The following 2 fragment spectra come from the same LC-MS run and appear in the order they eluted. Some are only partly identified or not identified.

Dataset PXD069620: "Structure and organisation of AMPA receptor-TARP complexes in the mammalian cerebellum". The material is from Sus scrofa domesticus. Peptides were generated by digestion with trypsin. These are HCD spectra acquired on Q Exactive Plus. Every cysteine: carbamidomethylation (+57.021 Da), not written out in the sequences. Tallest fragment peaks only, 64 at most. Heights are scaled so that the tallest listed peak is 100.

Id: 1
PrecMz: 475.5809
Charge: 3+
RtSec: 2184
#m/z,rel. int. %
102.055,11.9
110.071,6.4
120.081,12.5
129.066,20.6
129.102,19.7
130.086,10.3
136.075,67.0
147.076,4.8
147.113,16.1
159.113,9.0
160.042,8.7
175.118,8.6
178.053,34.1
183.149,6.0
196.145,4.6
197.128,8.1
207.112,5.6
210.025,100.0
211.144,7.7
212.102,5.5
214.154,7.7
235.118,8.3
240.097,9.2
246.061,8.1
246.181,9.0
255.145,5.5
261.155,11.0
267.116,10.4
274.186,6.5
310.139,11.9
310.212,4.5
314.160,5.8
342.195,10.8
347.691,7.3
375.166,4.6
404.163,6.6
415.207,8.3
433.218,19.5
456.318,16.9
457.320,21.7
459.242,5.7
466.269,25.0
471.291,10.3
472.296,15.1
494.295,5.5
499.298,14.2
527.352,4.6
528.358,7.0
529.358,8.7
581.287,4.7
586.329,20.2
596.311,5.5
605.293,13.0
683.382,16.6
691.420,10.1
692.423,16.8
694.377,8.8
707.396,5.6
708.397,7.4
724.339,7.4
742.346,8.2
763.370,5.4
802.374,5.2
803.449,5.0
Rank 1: HPPTPPDPSGGLPR
How sure: good
Peaks accounted for:
m/z 586.329: y6
m/z 433.218: b4
m/z 683.382: y7
m/z 499.298: y5
m/z 342.195: y7^2
m/z 175.118: y1
m/z 235.118: b2
m/z 415.207: b4-18
m/z 742.346: b7
m/z 724.339: b7-18
m/z 110.071: imm(H)
m/z 314.160: b3-18
m/z 255.145: y2-17

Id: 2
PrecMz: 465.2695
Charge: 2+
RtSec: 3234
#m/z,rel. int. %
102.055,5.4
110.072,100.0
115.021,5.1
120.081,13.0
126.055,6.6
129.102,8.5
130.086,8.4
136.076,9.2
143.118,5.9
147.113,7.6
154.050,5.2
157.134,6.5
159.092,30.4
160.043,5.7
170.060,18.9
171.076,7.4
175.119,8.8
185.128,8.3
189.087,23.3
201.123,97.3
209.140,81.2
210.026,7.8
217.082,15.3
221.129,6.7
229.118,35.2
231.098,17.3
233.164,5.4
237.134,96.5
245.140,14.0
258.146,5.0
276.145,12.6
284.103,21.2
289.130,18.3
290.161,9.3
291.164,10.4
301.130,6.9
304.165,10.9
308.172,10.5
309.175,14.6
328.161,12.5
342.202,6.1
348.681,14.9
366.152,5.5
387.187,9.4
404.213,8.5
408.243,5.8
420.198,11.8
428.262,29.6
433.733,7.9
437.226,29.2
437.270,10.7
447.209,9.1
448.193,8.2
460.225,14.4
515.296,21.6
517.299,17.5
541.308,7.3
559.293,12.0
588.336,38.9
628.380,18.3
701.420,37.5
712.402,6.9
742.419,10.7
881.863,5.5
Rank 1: unassigned